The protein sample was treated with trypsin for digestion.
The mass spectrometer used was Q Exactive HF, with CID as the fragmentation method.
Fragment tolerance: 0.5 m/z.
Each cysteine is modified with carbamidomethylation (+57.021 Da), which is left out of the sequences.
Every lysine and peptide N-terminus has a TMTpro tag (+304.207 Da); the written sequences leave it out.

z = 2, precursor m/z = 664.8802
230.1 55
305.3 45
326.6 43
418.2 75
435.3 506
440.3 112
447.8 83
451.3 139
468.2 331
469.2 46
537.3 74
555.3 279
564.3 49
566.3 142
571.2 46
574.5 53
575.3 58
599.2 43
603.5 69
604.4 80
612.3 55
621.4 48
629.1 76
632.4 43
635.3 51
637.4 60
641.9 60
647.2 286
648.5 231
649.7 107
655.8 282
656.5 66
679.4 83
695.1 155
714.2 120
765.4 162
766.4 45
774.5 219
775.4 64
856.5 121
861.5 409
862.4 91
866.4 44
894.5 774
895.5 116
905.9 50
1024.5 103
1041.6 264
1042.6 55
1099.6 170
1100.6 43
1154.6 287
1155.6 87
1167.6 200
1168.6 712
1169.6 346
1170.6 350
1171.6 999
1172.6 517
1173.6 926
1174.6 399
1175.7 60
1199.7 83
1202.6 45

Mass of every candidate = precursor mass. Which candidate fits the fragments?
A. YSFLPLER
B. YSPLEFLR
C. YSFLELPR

Option B. Number of matched b and y ions: 5 for A, 10 for B and 5 for C.

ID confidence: 0.99
Peak annotations: y3-NH3 at 418.2; y3 at 435.3; a1 at 440.3; b1 at 468.2; b1 M+1 at 469.2; b2-H2O at 537.3; b2 at 555.3; y4 at 564.3; b3-NH3 at 635.3; p-H2O++ at 655.8; b4 at 765.4; b4 M+1 at 766.4; y6 at 774.5; y6 M+1 at 775.4; y7 at 861.5; y7 M+1 at 862.4; a5 at 866.4; b5 at 894.5; b5 M+1 at 895.5; b6 at 1041.6; b6 M+1 at 1042.6; b7 at 1154.6; b7 M+1 at 1155.6